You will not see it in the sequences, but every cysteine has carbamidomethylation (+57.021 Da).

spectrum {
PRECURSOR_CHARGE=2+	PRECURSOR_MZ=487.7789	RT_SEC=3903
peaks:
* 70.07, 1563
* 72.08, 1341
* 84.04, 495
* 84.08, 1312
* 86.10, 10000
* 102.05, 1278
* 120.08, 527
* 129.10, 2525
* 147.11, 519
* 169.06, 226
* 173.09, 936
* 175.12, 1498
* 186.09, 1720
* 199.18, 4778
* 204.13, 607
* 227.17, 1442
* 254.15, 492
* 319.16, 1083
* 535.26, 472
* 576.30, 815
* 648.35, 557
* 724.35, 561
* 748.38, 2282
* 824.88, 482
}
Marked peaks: y1 (147.11), y2 (204.13), y3 (319.16), y6 (576.30), y8 (748.38), b2 (227.17), y1-H2O (129.10), a2 (199.18), int TA (173.09), imm V (72.08), imm K-NH3 (84.08), imm L/I (86.10)
Top hit: LLTAASVDGK
Probability: 0.99
Theoretical neutral mass: 973.5444 Da
Mass error: -1.2 ppm
Intensity explained: 74%
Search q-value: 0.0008
Residues whose order the peaks leave open: T3-A4, A5-V7

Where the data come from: This sample is of Pseudomonas putida KT2440 origin. Conditions of this sample: strain: PaW85 (KT2440 isogenic); material: whole cells; genotype: wild type; medium: M9 glucose + casamino acids; time: mid-log phase. Proteolysis: trypsin. The mass spectrometer used for acquisition was LTQ Orbitrap XL.